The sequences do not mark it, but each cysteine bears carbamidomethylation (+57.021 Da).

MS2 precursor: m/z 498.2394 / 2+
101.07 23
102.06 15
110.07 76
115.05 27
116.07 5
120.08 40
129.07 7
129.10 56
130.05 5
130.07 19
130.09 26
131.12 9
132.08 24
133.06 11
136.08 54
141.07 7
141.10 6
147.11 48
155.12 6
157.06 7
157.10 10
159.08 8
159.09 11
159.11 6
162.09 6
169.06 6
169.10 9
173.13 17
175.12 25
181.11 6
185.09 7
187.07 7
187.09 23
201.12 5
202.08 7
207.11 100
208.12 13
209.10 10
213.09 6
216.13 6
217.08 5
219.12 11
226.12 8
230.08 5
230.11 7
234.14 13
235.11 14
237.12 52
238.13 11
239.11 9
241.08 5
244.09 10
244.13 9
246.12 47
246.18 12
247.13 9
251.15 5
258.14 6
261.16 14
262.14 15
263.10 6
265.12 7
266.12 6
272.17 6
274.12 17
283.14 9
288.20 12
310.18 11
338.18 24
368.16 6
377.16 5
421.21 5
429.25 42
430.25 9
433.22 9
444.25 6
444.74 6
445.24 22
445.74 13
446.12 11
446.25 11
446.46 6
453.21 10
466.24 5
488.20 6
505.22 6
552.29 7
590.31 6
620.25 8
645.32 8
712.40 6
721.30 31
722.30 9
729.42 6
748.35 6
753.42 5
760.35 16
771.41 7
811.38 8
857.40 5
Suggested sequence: VS[Phospho]HFLANK, 0.95
Molecular formula: C42H67N12O14P
Monoisotopic mass: 994.4637 Da
Error: +0.5 ppm
Precursor neutral mass: 994.464 Da
Residues whose order the peaks leave open: V1-S2, H3-F4, L5-A6
Ions assigned: {"110.07": "H immonium", "120.08": "F immonium", "129.10": "y1-H2O", "147.11": "y1", "169.10": "b2-H3PO4", "244.09": "y2-NH3", "261.16": "y2", "445.24": "y4", "453.21": "b4-H3PO4", "712.40": "y6-NH3", "729.42": "y6"}

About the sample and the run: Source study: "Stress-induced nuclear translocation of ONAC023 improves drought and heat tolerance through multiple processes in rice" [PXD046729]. Species of origin: Oryza sativa. The study asks how the rice NAC transcription factor ONAC023 is moved into the nucleus under drought and heat stress. Anti-FLAG immunoprecipitation followed by mass spectrometry was done on seedlings of a line overexpressing FLAG-tagged ONAC023 and on wild-type seedlings, after drought or heat stress, in two repeats, to find interacting proteins. The sample: strain: Zhonghua 11 (japonica); material: seedlings; extract: anti-FLAG immunoprecipitation, in-gel trypsin digest. Data were collected on LTQ Orbitrap Velos. MS2 resolution: low (0.5 m/z tolerance).